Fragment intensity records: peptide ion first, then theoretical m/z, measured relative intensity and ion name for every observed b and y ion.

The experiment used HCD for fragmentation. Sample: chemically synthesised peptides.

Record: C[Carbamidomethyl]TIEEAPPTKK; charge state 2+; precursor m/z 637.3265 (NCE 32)
147.113 80 y1
262.086 549 b2
275.208 60 y2
375.170 170 b3
376.255 30 y3
450.245 30 y8^2
473.308 120 y4
504.212 110 b4
506.787 70 y9^2
557.311 40 y10^2
570.361 999 y5
633.255 70 b5
641.398 420 y6
704.292 50 b6
770.441 310 y7
801.345 10 b7
899.483 619 y8
999.445 10 b9
1012.567 450 y9
1113.615 50 y10

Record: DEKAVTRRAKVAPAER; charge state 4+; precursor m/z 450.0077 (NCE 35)
175.119 190 y1
236.629 290 y4^2
245.077 40 b2
272.148 20 y5^2
304.162 60 y2
375.199 210 y3
385.235 10 y10^3
418.918 10 y11^3
421.248 110 y8^2
442.593 50 b12^3
451.941 60 y12^3
472.251 410 y4
474.944 20 b13^3
475.620 480 y13^3
498.623 10 b14^3
518.318 999 y14^3
543.289 70 y5
561.332 220 y15^3
578.333 20 b10^2
627.867 20 b11^2
642.357 20 y6
663.386 40 b12^2

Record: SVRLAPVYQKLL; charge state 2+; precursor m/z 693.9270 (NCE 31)
132.102 10 y1
245.186 80 y2
312.695 60 b6^2
343.209 50 b3
362.229 20 b7^2
373.281 180 y3
443.761 100 b8^2
456.293 30 b4
501.340 40 y4
507.790 50 b9^2
527.330 240 b5
571.838 50 b10^2
624.383 20 b6
628.380 999 b11^2
664.403 30 y5
723.451 549 b7
860.524 30 y7
886.515 490 b8
1014.573 779 b9
1142.668 160 b10

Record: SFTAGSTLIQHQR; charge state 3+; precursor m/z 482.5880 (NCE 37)
175.119 465 y1
235.108 232 b2
303.178 209 y2
336.155 93 b3
440.236 465 y3
520.286 116 y9^2
568.295 999 y4
681.379 953 y5
794.463 441 y6
895.511 209 y7
1039.564 372 y9

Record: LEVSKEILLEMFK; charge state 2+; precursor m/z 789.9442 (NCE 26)
243.134 666 b2
294.181 166 y2
342.202 166 b3
425.222 333 y3
554.264 166 y4
619.347 166 y10^2
668.881 999 y11^2
733.402 333 y12^2
780.432 333 y6
799.456 166 b7
893.516 333 y7
912.540 166 b8
1022.559 500 y8
1150.654 166 y9
1237.686 333 y10